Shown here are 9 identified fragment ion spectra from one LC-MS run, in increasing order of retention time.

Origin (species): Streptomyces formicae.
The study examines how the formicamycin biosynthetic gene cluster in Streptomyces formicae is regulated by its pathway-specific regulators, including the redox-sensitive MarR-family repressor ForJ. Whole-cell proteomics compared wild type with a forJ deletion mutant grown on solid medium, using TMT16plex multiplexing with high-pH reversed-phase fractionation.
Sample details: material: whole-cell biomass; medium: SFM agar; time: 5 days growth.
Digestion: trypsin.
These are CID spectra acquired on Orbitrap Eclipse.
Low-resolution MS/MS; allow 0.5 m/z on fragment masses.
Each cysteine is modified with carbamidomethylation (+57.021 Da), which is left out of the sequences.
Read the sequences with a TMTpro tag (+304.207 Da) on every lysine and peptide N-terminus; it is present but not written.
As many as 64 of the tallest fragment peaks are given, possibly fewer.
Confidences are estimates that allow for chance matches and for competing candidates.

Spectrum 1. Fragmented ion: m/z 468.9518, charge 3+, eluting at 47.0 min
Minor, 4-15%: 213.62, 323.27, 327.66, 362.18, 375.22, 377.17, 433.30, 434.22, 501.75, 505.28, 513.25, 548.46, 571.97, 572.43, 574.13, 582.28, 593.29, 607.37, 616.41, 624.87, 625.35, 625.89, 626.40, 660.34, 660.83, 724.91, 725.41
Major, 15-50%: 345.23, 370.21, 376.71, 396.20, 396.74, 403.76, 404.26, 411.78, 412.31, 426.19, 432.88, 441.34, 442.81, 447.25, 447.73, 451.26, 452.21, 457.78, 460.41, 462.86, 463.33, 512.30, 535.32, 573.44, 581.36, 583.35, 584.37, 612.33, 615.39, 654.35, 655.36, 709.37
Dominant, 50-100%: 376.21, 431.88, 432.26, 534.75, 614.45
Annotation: 375.22 [y3], 512.30 [y4], 583.35 [y5], 654.35 [y6], 327.66 [y6++], 396.20 [y7++], 404.26 [b1], 614.45 [b3], 411.78 [b5++], 447.25 [b6++], 376.21 [a1 or b4++], 463.33 [precursor-H2O+++], 584.37 [y5 13C]
Proposed peptides:
#1 VPLHAAHSLR [0.99]
Formula: C57[13C]7H106N18[15N]2O15
Theoretical neutral mass: 1403.8322 Da
Intensity explained: 27%

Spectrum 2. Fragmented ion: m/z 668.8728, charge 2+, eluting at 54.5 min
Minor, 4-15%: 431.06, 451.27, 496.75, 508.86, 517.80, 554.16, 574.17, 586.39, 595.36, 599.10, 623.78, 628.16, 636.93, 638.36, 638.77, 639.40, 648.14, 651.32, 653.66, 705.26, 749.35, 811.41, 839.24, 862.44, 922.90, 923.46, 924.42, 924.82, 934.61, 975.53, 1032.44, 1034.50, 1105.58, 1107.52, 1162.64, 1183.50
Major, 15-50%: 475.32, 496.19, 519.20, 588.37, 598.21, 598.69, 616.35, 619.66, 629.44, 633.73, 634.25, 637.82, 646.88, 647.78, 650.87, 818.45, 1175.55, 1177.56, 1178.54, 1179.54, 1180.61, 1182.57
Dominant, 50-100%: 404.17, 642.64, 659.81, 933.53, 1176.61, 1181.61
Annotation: 404.17 [y4], 519.20 [y5], 648.14 [y6], 749.35 [y7], 862.44 [y8], 975.53 [y9], 475.32 [b2], 588.37 [b3], 818.45 [b5], 933.53 [b6], 1034.50 [b7], 1105.58 [b8], 1162.64 [b9], 659.81 [precursor-H2O++], 934.61 [b6 13C]
Proposed peptides:
#1 GLITEDTAGR [0.99]
Formula: C50[13C]7H98N14[15N]2O20
Theoretical neutral mass: 1335.7319 Da
Intensity explained: 31%
Organism: Streptomyces formicae

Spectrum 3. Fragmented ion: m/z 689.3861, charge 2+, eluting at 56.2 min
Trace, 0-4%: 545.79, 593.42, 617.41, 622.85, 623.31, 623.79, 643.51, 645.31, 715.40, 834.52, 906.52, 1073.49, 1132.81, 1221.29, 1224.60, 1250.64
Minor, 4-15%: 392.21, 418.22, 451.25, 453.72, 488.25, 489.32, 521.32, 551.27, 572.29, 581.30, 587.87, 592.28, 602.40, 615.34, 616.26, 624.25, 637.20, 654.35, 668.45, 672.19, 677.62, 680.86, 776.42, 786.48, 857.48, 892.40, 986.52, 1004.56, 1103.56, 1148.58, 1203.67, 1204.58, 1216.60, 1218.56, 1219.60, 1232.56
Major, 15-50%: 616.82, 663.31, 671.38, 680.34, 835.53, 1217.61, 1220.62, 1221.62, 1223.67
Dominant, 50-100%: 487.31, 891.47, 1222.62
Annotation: 487.31 [y4], 602.40 [y5], 715.40 [y6], 786.48 [y7], 857.48 [y8], 986.52 [y9], 392.21 [b1], 521.32 [b2], 592.28 [b3], 663.31 [b4], 776.42 [b5], 891.47 [b6], 1004.56 [b7], 1203.67 [b9], 645.31 [b4-H2O], 680.34 [precursor-H2O++], 488.25 [y4 13C], 593.42 [b3 13C], 892.40 [b6 13C], 1204.58 [b9 13C]
Proposed peptides:
#1 SEAALDLQAR [0.99]
Formula: C52[13C]7H101N15[15N]2O20
Theoretical neutral mass: 1376.7584 Da
Intensity explained: 43%
Organism: Streptomyces formicae

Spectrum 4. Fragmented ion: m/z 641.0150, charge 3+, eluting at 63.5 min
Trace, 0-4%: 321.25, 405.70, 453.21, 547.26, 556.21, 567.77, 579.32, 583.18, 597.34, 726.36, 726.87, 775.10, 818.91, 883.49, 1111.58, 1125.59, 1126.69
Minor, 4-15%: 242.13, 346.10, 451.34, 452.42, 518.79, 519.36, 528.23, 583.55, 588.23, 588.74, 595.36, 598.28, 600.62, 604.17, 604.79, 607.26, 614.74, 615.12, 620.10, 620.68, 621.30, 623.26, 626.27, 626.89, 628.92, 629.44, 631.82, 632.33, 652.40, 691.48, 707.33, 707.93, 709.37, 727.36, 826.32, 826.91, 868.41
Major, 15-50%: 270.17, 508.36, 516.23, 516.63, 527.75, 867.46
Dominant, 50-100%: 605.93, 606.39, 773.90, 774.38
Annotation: 451.34 [y1], 508.36 [y2], 595.36 [y3], 652.40 [y4], 709.37 [y5], 405.70 [y6++], 527.75 [y8++], 621.30 [y10++], 867.46 [b5], 1111.58 [b7], 606.39 [b8++], 707.33 [b11++], 691.48 [y5-H2O], 518.79 [y8-H2O++], 626.27 [b9-H2O++], 452.42 [y1 13C], 868.41 [b5 13C]
Proposed peptides:
#1 YVNGEPFTGGSGK [0.90]
Formula: C74[13C]14H135N17[15N]4O26
Theoretical neutral mass: 1920.0238 Da
Intensity explained: 32%
Organism: Streptomyces formicae

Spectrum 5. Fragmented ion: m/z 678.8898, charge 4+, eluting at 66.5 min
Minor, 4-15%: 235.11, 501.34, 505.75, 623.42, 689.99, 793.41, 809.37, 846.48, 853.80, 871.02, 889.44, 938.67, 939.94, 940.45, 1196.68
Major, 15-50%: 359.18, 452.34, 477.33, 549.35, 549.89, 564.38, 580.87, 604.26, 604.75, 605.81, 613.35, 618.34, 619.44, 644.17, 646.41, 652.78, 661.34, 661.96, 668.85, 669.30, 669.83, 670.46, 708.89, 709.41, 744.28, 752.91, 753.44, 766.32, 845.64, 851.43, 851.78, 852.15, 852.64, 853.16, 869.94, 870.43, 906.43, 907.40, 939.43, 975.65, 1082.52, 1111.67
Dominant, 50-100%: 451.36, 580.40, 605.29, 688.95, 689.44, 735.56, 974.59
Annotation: 451.36 [y1], 688.95 [y9++], 752.91 [y10++], 870.43 [y12++], 580.40 [y12+++], 618.34 [b3], 974.59 [b7], 605.29 [b9++], 668.85 [b10++], 501.34 [b2-H2O or y6++], 845.64 [y5 or b6], 452.34 [y1 13C], 975.65 [b7 13C]
Proposed peptides:
#1 LTVVGAEPHQPYDRPPLSK [0.90]
Formula: C111[13C]14H200N28[15N]4O34
Theoretical neutral mass: 2711.5256 Da
Intensity explained: 34%
Organism: Streptomyces formicae

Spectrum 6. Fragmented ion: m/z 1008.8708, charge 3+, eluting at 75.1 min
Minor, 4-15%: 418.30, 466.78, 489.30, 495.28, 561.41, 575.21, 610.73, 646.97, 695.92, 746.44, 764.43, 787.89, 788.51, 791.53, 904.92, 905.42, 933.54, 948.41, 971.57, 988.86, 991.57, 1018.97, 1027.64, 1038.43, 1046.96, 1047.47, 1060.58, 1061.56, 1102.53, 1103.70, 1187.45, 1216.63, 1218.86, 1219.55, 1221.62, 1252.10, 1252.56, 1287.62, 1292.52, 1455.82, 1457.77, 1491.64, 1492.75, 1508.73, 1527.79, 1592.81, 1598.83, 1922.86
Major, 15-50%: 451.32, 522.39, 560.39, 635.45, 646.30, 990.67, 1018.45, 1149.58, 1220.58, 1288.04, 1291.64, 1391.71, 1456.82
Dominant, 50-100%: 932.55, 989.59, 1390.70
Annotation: 451.32 [y1], 522.39 [y2], 635.45 [y3], 764.43 [y4], 932.55 [y6], 466.78 [y6++], 989.59 [y7], 495.28 [y7++], 1102.53 [y8], 1216.63 [y9], 418.30 [b1], 791.53 [b5], 1149.58 [b9], 1220.58 [b10], 1291.64 [b11], 1390.70 [b12], 695.92 [b12++], 1491.64 [b13], 1592.81 [b14], 905.42 [b16++], 1922.86 [b17], 1018.45 [b18++], 1046.96 [b19++], 1288.04 [b24++], 971.57 [y7-H2O], 1060.58 [b8-H2O], 1061.56 [b8-NH3], 787.89 [b14-H2O++], 646.30 [b11++ or b4-NH3], 746.44 [b13++ or y4-H2O], 933.54 [y6 13C], 990.67 [y7 13C], 1103.70 [y8 13C], 1221.62 [b10 13C], 1292.52 [b11 13C], 1391.71 [b12 13C], 1492.75 [b13 13C]
Proposed peptides:
#1 LSASQGDDAAAVTTDTNLGPAELAK [0.99]
Formula: C116[13C]14H216N30[15N]4O47
Theoretical neutral mass: 3023.5908 Da
Intensity explained: 74%
Organism: Streptomyces formicae

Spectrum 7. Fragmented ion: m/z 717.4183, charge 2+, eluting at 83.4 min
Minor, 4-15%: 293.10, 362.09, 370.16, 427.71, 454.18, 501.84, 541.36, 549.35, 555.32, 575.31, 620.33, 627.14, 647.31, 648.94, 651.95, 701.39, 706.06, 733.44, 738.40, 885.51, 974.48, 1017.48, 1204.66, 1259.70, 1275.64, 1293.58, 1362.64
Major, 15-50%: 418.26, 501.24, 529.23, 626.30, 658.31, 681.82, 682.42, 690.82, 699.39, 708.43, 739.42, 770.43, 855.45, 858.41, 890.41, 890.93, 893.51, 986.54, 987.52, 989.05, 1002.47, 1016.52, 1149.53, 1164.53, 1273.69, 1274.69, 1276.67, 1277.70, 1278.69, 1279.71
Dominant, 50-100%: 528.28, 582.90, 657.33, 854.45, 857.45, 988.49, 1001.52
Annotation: 541.36 [y5], 701.39 [y6], 885.51 [y8], 1016.52 [y9], 418.26 [b1], 549.35 [b2], 620.33 [b3], 733.44 [b4], 893.51 [b5], 1259.70 [b9], 370.16 [y3-NH3], 708.43 [precursor-H2O++], 1017.48 [y9 13C]
Proposed peptides:
#1 LMALCPGLVR [0.90]
Formula: C57[13C]7H113N15[15N]2O15S2
Theoretical neutral mass: 1432.8219 Da
Intensity explained: 12%
Organism: Streptomyces formicae

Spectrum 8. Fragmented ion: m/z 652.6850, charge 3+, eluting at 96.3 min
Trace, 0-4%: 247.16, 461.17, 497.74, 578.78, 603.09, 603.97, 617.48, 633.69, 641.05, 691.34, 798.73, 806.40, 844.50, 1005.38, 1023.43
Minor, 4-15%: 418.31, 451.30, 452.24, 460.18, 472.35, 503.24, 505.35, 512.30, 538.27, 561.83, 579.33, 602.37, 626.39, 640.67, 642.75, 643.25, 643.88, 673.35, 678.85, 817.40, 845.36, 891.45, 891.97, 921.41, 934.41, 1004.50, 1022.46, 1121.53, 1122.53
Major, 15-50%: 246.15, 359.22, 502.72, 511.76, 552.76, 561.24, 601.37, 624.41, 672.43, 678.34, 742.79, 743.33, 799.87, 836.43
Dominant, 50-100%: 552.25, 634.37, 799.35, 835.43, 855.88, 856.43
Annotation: 246.15 [y2], 359.22 [y3], 472.35 [y4], 601.37 [y5], 672.43 [y6], 835.43 [y7], 418.31 [y7++], 934.41 [y8], 505.35 [b2], 691.34 [b3], 806.40 [b4], 921.41 [b5], 1022.46 [b6], 511.76 [b6++], 1121.53 [b7], 561.24 [b7++], 642.75 [b8++], 678.34 [b9++], 742.79 [b10++], 799.35 [b11++], 855.88 [b12++], 891.45 [b13++], 817.40 [y7-H2O], 624.41 [y11-H2O++], 1004.50 [b6-H2O], 552.25 [b7-H2O++], 602.37 [y5 13C], 836.43 [y7 13C], 1005.38 [b6-H2O 13C], 1023.43 [b6 13C], 1122.53 [b7 13C]
Proposed peptides:
#1 TVWDDTVYAELLAR [0.99]
Formula: C83[13C]7H139N19[15N]2O27
Theoretical neutral mass: 1955.0325 Da
Intensity explained: 66%
Organism: Streptomyces formicae

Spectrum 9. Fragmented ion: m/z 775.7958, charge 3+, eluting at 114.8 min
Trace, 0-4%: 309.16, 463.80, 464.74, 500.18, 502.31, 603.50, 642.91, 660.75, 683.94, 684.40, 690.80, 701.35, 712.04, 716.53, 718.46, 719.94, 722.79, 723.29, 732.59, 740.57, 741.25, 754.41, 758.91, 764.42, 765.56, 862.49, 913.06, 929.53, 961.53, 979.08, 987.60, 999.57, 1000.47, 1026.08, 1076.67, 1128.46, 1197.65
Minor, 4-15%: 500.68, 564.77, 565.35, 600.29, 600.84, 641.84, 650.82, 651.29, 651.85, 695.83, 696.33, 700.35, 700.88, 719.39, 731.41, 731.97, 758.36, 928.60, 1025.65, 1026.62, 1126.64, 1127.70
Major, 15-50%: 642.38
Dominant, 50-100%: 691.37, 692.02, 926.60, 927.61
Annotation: 502.31 [y4], 603.50 [y5], 716.53 [y6], 926.60 [y8], 1126.64 [y10], 1197.65 [y11], 765.56 [b4], 999.57 [b6], 651.29 [b9++], 700.35 [b10++], 641.84 [b9-H2O++], 691.37 [b10-H2O++]
Proposed peptides:
#1 LIYAYAEATVPLITIITR [0.90]
Formula: C104[13C]7H182N22[15N]2O29
Theoretical neutral mass: 2324.3680 Da
Intensity explained: 32%
Organism: Streptomyces formicae